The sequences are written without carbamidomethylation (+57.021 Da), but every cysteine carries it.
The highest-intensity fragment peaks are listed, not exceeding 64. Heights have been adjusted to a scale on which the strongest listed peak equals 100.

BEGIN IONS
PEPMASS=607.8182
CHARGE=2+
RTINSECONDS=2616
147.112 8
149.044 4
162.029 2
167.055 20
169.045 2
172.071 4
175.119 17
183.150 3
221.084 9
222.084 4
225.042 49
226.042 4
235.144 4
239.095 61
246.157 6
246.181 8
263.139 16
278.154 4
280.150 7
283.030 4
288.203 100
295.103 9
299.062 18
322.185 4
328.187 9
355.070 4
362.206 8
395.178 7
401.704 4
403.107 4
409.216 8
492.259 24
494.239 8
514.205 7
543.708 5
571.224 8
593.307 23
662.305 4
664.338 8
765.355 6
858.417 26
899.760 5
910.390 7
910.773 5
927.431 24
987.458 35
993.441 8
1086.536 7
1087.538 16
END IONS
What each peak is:
175.119,y1
288.203,y2
664.338,y5
858.417,y7
987.458,y8
494.239,y8^2
1086.536,y9
927.431,b8
910.390,b8-NH3
514.205,int. HNFD
Proposed sequence: KVEGHNFDIR
P(correct): 99%
PTMs: none
Precursor error: +1.2 ppm
Share of listed intensity explained: 38%
Cleavages seen: 6 of 9
Protein match: Protein translocase subunit SecA (secA, Q6MR29)
Protein positions: 620-629
Protein's organism: Bdellovibrio bacteriovorus
Residues whose order the peaks leave open: G4-H5, N6-D8

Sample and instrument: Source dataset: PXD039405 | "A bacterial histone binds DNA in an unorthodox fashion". Sample details: organism: Bdellovibrio bacteriovorus; material: cells; extract: whole cell extract; method: Q Exactive, HCD, 120 min gradient. Digestion: trypsin. Ion dissociation was performed by HCD.